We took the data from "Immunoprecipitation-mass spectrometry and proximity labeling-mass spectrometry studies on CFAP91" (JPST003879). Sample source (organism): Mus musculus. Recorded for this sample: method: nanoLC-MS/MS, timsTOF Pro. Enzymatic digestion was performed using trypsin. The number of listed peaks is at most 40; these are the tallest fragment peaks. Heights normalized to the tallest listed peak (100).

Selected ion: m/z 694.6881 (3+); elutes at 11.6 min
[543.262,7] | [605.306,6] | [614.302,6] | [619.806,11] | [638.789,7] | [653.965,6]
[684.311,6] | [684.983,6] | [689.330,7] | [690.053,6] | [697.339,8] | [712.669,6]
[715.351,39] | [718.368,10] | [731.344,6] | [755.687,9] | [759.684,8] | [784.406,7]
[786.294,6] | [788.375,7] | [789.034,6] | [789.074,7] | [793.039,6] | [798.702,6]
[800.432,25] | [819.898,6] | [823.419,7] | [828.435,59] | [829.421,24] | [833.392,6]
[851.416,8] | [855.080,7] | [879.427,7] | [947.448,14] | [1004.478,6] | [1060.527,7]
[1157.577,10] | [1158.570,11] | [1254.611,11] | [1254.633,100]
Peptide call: RAWEATLPPLNDSVQAE[+57.0215]K - possible / RAWEATLPPLND[+57.0215]SVQAEK - unlikely
The site of the modification is ambiguous.
Measured neutral mass: 2081.042 Da
Annotated peaks, taking the likeliest candidate: {"543.262": "b4+", "614.302": "b5+", "697.339": "b6-H2O+", "715.351": "b6+", "718.368": "y6+", "828.435": "b7+", "833.392": "y7+", "947.448": "y8+", "1060.527": "y9+", "1157.577": "y10+", "1158.570": "y10+ iso1", "1254.633": "y11+"}